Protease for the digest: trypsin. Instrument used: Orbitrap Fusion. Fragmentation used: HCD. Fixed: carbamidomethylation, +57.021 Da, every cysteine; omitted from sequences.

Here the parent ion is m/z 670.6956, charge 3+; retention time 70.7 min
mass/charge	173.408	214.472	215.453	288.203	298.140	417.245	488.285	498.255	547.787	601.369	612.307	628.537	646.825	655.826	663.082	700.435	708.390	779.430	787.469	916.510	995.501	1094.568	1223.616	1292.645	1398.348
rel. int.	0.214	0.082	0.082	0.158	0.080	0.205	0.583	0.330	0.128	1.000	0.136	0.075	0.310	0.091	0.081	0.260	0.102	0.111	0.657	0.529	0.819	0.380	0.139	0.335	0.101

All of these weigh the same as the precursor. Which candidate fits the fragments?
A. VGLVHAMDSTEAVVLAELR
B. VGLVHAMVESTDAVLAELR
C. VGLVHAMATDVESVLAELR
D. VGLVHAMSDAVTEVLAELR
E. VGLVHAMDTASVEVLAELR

Option C. b and y ions that find a matching peak: 7 for A, 7 for B, 16 for C, 7 for D and 9 for E.

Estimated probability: 99%
Labelled peaks:
y2 288.203
y3 417.245
y4 488.285
y5 601.369
y6 700.435
y7 787.469
y8 916.510
b7 708.390
b8 779.430
b10 995.501
b10++ 498.255
b11 1094.568
b11++ 547.787
b12 1223.616
b12++ 612.307
b13++ 655.826
b13-H2O 1292.645
b13-H2O++ 646.825